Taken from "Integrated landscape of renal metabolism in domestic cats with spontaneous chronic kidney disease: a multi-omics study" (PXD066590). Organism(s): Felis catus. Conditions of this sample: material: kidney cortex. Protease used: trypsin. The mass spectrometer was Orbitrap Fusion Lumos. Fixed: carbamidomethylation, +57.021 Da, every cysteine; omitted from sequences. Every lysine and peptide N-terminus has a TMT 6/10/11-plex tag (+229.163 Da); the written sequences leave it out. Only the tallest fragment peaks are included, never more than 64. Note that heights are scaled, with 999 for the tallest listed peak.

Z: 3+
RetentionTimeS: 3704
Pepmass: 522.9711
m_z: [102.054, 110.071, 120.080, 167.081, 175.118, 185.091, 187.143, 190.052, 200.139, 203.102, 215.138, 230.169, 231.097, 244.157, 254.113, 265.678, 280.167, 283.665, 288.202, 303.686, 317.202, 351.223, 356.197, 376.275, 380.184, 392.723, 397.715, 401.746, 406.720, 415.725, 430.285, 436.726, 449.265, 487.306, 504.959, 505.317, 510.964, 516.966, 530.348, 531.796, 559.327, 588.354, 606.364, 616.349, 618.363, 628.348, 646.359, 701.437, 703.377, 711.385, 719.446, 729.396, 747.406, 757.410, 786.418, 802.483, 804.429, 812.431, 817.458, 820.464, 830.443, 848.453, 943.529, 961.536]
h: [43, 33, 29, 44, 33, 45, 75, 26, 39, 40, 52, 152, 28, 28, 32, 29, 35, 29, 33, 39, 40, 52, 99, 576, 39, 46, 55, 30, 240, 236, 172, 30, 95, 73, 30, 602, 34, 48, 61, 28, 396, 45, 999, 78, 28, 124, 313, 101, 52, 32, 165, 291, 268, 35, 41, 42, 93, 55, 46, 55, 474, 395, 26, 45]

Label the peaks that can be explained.
102.054: immonium E
185.091: int(TT-H2O)
187.143: int(TL-CO)
203.102: int(TT)
215.138: int(TL)
230.169: intact tag
231.097: int(TE)
244.157: y2-H2O++
303.686: y3++
317.202: b1+
351.223: y4-H2O++
376.275: y1+
401.746: y5-H2O++
430.285: b2+
487.306: y2-H2O+
505.317: y2+
516.966: p-H2O+++
559.327: b3+
588.354: y3-H2O+
606.364: y3+
618.363: a4+
628.348: b4-H2O+
646.359: b4+
701.437: y4-H2O+
719.446: y4+
729.396: b5-H2O+
747.406: b5+
802.483: y5-H2O+
820.464: a6+
830.443: b6-H2O+
848.453: b6+
943.529: b7-H2O+
961.536: b7+

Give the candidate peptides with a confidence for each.
SLESTTLTEK - secure, 99%

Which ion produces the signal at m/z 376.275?
Peak m/z 376.275 -> y1+: the last residue (K), charge 1+.

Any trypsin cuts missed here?
Count: 0.